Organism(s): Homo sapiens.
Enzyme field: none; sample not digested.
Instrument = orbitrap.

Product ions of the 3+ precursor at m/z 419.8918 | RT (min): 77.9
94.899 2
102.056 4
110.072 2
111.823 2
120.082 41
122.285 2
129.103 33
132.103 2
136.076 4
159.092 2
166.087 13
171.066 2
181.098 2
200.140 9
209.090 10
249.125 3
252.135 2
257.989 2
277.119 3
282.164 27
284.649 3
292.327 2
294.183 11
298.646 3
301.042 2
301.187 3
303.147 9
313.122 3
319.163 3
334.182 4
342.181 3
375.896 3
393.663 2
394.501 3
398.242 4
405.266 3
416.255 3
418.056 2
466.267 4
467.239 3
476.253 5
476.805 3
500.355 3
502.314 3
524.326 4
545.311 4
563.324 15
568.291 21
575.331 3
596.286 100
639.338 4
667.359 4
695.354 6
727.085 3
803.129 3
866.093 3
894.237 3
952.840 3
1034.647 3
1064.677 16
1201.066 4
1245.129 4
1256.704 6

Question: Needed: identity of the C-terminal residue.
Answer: Phenylalanine [F].

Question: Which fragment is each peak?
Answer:
* 166.087 = y1
* 294.183 = y2
* 466.267 = y4
* 563.324 = y5
* 282.164 = y5²⁺
* 467.239 = b3
* 596.286 = b4
* 298.646 = b4²⁺
* 695.354 = b5
* 545.311 = y5-H2O
* 303.147 = b2-NH3
* 568.291 = a4
* 667.359 = a5
* 200.140 = int. AK
* 249.125 = int. FE-CO
* 277.119 = int. FE
* 301.187 = int. TAK
* 398.242 = int. PTAK
* 102.056 = imm. E
* 120.082 = imm. F
* 136.076 = imm. Y

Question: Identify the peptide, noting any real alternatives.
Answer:
1. YRFEVPTAKF: 99%